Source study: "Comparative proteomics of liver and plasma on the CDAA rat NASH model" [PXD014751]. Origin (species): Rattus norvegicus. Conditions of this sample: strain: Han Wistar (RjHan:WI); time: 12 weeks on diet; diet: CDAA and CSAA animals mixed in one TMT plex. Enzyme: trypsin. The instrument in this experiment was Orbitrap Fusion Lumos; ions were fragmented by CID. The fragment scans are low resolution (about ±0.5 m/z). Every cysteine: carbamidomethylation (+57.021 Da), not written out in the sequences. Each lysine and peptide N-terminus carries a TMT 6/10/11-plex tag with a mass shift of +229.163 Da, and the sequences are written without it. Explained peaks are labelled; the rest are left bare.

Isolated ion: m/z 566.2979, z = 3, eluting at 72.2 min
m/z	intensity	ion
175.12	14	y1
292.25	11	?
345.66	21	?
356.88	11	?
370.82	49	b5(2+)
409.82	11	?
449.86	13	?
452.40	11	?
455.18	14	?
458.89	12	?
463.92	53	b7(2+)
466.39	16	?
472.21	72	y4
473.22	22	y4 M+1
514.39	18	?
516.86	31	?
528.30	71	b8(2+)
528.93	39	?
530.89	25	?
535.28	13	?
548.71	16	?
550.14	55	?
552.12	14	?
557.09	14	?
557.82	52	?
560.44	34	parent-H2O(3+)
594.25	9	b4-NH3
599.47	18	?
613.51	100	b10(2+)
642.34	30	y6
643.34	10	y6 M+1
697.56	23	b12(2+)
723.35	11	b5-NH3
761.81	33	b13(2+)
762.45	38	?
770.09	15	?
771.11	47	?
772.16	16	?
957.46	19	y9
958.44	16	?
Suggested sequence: RGPAEGEEAVPAER (0.90)
PTMs: only the fixed ones
Monoisotopic mass: 1695.8743 Da
Precursor error: -1.4 ppm
Matched intensity: 50%
Backbone bonds with an ion: 6 of 13
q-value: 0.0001
Order taken from the database: R1-E5, G6-E7, A9-V10, P11-A12